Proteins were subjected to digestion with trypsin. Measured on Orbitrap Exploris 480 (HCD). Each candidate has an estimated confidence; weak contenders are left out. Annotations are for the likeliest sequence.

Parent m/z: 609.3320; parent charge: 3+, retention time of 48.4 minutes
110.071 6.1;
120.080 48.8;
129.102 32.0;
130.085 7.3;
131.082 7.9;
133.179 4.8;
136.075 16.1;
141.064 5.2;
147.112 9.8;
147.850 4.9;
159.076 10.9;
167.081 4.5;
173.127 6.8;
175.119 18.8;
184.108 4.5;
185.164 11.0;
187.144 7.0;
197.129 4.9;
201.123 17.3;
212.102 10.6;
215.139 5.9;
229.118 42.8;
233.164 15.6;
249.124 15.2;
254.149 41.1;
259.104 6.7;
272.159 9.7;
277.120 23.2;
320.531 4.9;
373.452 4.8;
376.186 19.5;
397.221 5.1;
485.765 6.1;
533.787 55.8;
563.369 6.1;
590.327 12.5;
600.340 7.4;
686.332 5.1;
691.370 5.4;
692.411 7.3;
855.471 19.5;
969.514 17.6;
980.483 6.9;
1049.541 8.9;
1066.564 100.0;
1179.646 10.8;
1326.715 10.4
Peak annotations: y1 at 175.119, y4 at 563.369, y5 at 692.411, y6 at 855.471, y7 at 969.514, y8 at 1066.564, y8^2+ at 533.787, y9 at 1179.646, y9^2+ at 590.327, y10 at 1326.715, b2 at 159.076, b3 at 272.159, y8-17 at 1049.541, b2-18 at 141.064, b3-18 at 254.149, a2 at 131.082, int. PN-28 at 184.108, int. TI-28 at 187.144, int. TI-18 at 197.129, int. VE-28 at 201.123, int. PN at 212.102, int. TI at 215.139, int. VE at 229.118, int. EF-28 at 249.124, int. EF at 277.120, int. VEF at 376.186, imm F at 120.080, imm Y at 136.075
Hits: {"GTIVEFLPNYEIFKR": "99%"}
Chemical formula: C87H132N20O23
Theoretical neutral mass: 1824.9774 Da
Precursor error: -1.8 ppm
Backbone bonds with an ion: 10 of 14